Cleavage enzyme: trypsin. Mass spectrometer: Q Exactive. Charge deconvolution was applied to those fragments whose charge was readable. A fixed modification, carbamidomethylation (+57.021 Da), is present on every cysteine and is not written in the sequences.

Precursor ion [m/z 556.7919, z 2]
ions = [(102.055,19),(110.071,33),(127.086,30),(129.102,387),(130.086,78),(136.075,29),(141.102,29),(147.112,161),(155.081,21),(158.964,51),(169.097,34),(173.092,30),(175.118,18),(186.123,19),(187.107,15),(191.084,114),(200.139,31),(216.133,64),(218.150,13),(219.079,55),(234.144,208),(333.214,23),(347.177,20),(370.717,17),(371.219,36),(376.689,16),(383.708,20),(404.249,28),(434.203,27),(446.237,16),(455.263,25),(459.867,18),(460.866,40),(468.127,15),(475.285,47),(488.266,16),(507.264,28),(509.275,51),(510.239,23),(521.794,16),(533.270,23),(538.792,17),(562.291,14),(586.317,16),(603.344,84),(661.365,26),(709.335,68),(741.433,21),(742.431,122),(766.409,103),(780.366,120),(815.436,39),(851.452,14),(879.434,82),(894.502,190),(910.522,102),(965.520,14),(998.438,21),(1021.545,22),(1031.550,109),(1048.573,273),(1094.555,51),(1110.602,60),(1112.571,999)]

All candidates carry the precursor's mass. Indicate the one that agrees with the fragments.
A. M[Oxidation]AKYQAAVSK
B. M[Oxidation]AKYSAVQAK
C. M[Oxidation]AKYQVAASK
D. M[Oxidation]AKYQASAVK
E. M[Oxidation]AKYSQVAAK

The answer is M[Oxidation]AKYQAAVSK, option A. Number of matched b and y ions: 15 for A, 9 for B, 11 for C, 12 for D and 9 for E.

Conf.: 99%
Identified fragments: 129.10 = y1-H2O, 130.09 = y1-NH3, 136.08 = Imm-Y, 147.11 = y1, 155.08 = b2-CH4SO, 191.08 = a2, 216.13 = y2-H2O, 219.08 = b2, 234.14 = y2, 333.21 = y3, 347.18 = b3, 383.71 = y7++, 404.25 = y4, 434.20 = YQAA internal, 446.24 = b4-CH4SO, 475.29 = y5, 510.24 = b4, 586.32 = y6-NH3, 603.34 = y6, 709.34 = b6, 766.41 = y7, 780.37 = b7, 815.44 = b8-CH4SO, 879.43 = b8, 894.50 = y8, 1112.57 = parent